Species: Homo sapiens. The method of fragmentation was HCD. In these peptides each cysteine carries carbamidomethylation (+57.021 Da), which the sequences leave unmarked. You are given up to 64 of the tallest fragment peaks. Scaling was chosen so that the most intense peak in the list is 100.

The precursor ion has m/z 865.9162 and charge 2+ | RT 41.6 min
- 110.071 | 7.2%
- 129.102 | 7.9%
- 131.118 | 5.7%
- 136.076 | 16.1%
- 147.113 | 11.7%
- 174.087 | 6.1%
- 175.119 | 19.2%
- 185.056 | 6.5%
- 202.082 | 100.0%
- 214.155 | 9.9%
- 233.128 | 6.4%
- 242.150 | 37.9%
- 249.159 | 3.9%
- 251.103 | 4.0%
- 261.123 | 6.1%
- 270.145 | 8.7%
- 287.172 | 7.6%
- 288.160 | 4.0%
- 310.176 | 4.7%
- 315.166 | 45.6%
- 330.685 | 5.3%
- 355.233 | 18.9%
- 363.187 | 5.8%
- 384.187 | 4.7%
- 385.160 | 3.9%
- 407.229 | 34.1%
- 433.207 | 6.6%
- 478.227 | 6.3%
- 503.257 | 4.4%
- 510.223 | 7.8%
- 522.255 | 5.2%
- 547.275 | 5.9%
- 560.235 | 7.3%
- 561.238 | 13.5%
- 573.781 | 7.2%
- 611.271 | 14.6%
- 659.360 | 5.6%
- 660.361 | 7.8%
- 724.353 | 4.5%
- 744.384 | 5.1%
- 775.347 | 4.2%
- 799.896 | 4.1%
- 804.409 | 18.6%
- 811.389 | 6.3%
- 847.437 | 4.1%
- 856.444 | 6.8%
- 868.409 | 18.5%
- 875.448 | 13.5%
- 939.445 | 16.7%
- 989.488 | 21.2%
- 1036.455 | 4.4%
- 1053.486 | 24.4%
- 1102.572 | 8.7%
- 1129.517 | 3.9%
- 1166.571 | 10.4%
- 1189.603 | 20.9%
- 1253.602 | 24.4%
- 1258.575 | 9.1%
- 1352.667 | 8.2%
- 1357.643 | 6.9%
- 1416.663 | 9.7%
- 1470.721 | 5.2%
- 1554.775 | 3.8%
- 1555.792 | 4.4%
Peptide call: SNLYSLNAGSLTM(+15.99)SEK (prob. 99%)
Calculated mass: 1729.8193 Da | Order not fixed by the main ion series: S1-N2, S14-E15
Matched peaks:
mz,ion
147.113,y1
363.187,y3
510.223,y4
611.271,y5
724.353,y6
811.389,y7
868.409,y8
939.445,y9
1053.486,y10
1166.571,y11
1253.602,y12
1416.663,y13
202.082,b2
315.166,b3
478.227,b4
129.102,y1-H2O
547.275,y5-CH4SO
804.409,y8-CH4SO
875.448,y9-CH4SO
989.488,y10-CH4SO
1036.455,y10-NH3
1102.572,y11-CH4SO
1189.603,y12-CH4SO
1352.667,y13-CH4SO
185.056,b2-NH3
174.087,a2
287.172,a3
251.103,int. YS
136.076,imm Y